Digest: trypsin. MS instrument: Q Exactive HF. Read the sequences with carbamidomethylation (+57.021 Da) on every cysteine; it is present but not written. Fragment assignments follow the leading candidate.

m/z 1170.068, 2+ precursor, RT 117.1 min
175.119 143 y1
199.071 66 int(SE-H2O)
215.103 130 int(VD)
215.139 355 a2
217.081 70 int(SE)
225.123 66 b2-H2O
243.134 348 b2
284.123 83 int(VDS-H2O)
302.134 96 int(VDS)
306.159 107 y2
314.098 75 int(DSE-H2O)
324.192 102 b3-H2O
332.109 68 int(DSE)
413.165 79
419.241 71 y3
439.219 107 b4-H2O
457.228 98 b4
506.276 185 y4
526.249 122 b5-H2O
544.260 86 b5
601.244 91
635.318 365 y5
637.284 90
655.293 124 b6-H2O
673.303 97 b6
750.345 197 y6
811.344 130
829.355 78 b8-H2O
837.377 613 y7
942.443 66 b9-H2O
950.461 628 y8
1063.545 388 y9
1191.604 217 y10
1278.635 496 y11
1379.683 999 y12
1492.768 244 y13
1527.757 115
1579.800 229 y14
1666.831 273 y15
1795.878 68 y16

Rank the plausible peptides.
- EIVDSESSITSQILSDESLMR	0.99

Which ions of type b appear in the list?
b2, b4, b5 and b6.

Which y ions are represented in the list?
y1, y2, y3, y4, y5, y6, y7, y8, y9, y10, y11, y12, y13, y14, y15 and y16.

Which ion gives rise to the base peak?
The m/z 1379.683 peak is y12, meaning the last 12 residues (TSQILSDESLMR), charge 1+.

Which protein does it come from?
Carbamoyl phosphate synthase large chain (carB, A0AAI8QGU9), residues 459 to 479.